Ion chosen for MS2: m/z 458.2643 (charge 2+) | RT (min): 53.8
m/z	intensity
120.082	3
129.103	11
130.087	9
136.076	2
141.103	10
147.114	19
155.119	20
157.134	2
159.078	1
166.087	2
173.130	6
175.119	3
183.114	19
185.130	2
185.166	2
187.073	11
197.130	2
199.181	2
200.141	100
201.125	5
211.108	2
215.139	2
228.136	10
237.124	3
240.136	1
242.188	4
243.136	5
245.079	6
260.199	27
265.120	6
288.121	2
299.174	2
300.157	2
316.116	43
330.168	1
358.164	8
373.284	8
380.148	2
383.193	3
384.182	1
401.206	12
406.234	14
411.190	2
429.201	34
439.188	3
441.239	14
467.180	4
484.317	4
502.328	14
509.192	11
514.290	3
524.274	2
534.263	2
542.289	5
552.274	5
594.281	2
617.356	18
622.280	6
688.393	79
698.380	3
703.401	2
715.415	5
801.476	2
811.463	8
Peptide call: NIADEIIK
Reliability: almost certain, 99%
Close rivals: none found
PTMs: none | Monoisotopic mass: 914.5073 Da | Matched intensity: 69% | Bond coverage: 7 of 7 | Neutral mass: 914.514 Da
Ion assignments: 147.114 -> y1 +K | 260.199 -> y2 +I | 373.284 -> y3 +I | 502.328 -> y4 +E | 617.356 -> y5 +D | 688.393 -> y6 +A | 801.476 -> y7 +I | 228.136 -> b2 +NI | 299.174 -> b3 +A | 129.103 -> y1-H2O | 130.087 -> y1-NH3 | 242.188 -> y2-H2O | 484.317 -> y4-H2O | 211.108 -> b2-NH3 | 200.141 -> a2 | 157.134 -> IA-CO internal | 159.078 -> AD-CO internal | 185.130 -> IA internal | 187.073 -> AD internal | 215.139 -> EI-CO internal | 243.136 -> EI internal | 245.079 -> DE internal | 300.157 -> IAD internal | 316.116 -> ADE internal | 358.164 -> DEI internal | 429.201 -> IADE internal

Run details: Proteins were digested with trypsin. Setup: Orbitrap Fusion Lumos, HCD.